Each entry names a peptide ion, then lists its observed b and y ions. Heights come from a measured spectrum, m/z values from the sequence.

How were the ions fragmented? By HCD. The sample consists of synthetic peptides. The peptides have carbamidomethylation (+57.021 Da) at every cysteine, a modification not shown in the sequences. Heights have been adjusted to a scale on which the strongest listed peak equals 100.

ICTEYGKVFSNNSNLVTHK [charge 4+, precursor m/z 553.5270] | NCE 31
• [147.1128,47] y1
• [242.6475,5] y4^2+
• [274.1220,100] b2
• [284.1717,52] y2
• [299.1896,6] y5^2+
• [356.2110,13] y6^2+
• [385.2194,87] y3
• [399.7271,20] y7^2+
• [456.7485,10] y8^2+
• [476.2339,6] b8^2+
• [484.2878,99] y4
• [504.2122,19] b4
• [513.7700,8] y9^2+
• [549.7681,24] b9^2+
• [557.2860,21] y10^2+
• [569.9653,11] y15^3+
• [597.3719,68] y5
• [630.8202,19] y11^2+
• [646.6620,33] y17^3+
• [650.3055,18] b11^2+
• [680.3544,22] y12^2+
• [688.9984,20] b18^3+
• [700.0056,63] y18^3+
• [707.3270,12] b12^2+
• [711.4148,91] y6
• [750.8430,8] b13^2+
• [772.9126,54] y14^2+
• [798.4468,40] y7
• [854.4443,49] y15^2+
• [918.9656,17] y16^2+
• [951.4604,10] b8
• [1026.5327,10] y9
• [1260.6332,6] y11

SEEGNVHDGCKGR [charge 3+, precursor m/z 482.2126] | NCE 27
• [175.1190,4] y1
• [217.0819,37] b2
• [415.1903,8] y7^2+
• [464.7245,8] y8^2+
• [550.2567,39] y10^2+
• [577.2875,12] y5
• [614.7780,100] y11^2+
• [679.2993,9] y12^2+
• [692.3145,6] y6

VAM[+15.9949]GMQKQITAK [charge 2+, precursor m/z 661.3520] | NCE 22
• [147.1128,14] y1
• [218.1499,31] y2
• [318.1482,7] b3
• [319.1976,36] y3
• [552.7806,9] b10^2+
• [560.3402,13] y5
• [576.2992,100] y10^2+
• [588.2992,10] b11^2+
• [611.8177,29] y11^2+
• [1003.5063,28] b9
• [1004.5557,9] y9
• [1104.5540,9] b10
• [1175.5912,13] b11

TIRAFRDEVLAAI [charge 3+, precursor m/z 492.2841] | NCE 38
• [132.1019,64] y1
• [203.1390,23] y2
• [215.1390,5] b2
• [371.2401,6] b3
• [373.2270,4] b6^2+
• [430.7405,23] b7^2+
• [495.2618,62] b8^2+
• [544.7960,52] b9^2+
• [601.3380,100] b10^2+
• [636.8566,100] b11^2+
• [672.3751,26] b12^2+

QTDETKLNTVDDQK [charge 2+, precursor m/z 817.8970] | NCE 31
• [147.1128,34] y1
• [230.1135,20] b2
• [275.1714,100] y2
• [345.1405,10] b3
• [390.1983,58] y3
• [474.1831,12] b4
• [505.2253,71] y4
• [530.7853,3] y9^2+
• [575.2308,5] b5
• [581.3091,15] y10^2+
• [604.2937,23] y5
• [645.8304,11] y11^2+
• [703.3439,26] y12^2+
• [705.3414,40] y6
• [744.8442,3] b13^2+
• [753.8677,29] y13^2+
• [816.4098,15] b7
• [819.3843,89] y7
• [930.4527,3] b8
• [932.4683,98] y8
• [1060.5634,44] y9
• [1130.5688,5] b10
• [1161.6110,33] y10
• [1245.5957,5] b11
• [1290.6536,15] y11
• [1360.6227,22] b12
• [1405.6805,20] y12

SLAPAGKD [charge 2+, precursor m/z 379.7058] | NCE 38
• [134.0448,3] y1
• [201.1234,100] b2
• [244.1292,38] y5^2+
• [262.1397,29] y2
• [272.1605,2] b3
• [319.1612,45] y3
• [390.1983,42] y4
• [487.2511,36] y5
• [558.2882,10] y6

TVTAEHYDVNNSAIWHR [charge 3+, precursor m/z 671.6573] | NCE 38
• [175.1190,82] y1
• [201.1234,51] b2
• [302.1711,6] b3
• [312.1779,40] y2
• [498.2572,100] y3
• [499.2518,28] y8^2+
• [611.3412,55] y4
• [639.3097,8] b6
• [682.3784,59] y5
• [756.3605,8] y12^2+
• [769.4104,54] y6
• [883.4533,23] y7
• [917.4000,31] b8
• [997.4962,26] y8
• [1016.4683,8] b9
• [1096.5647,6] y9
• [1211.5916,31] y10
• [1374.6549,17] y11

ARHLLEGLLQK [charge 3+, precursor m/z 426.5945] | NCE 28
• [147.1128,15] y1
• [183.1059,8] b3^2+
• [228.1455,10] b2
• [239.6479,24] b4^2+
• [251.1734,1] y4^2+
• [275.1714,17] y2
• [279.6841,1] y5^2+
• [296.1899,20] b5^2+
• [360.7112,21] b6^2+
• [365.2044,88] b3
• [388.2554,22] y3
• [389.2219,34] b7^2+
• [400.7475,2] y7^2+
• [445.7640,24] b8^2+
• [478.2885,100] b4
• [501.3395,6] y4
• [502.3060,5] b9^2+
• [525.8190,1] y9^2+
• [558.3610,43] y5
• [566.3353,1] b10^2+
• [591.3726,17] b5
• [603.8695,1] y10^2+
• [687.4036,55] y6
• [720.4152,5] b6
• [777.4366,22] b7
• [800.4876,16] y7
• [890.5207,20] b8
• [913.5717,1] y8
• [1003.6047,6] b9

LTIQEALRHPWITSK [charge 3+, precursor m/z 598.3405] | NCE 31
• [147.1128,12] y1
• [215.1390,32] b2
• [234.1448,6] y2
• [335.1925,12] y3
• [366.2080,17] y6^2+
• [448.2766,5] y4
• [512.7880,2] y8^2+
• [531.8063,3] b9^2+
• [569.3300,1] y9^2+
• [604.8486,10] y10^2+
• [634.3559,1] y5
• [669.3699,24] y11^2+
• [673.3724,11] b11^2+
• [729.9144,5] b12^2+
• [731.4086,16] y6
• [733.3992,52] y12^2+
• [780.4383,4] b13^2+
• [789.9412,100] y13^2+
• [823.9543,4] b14^2+
• [840.4650,69] y14^2+
• [868.4676,2] y7
• [925.5466,2] b8
• [1062.6055,9] b9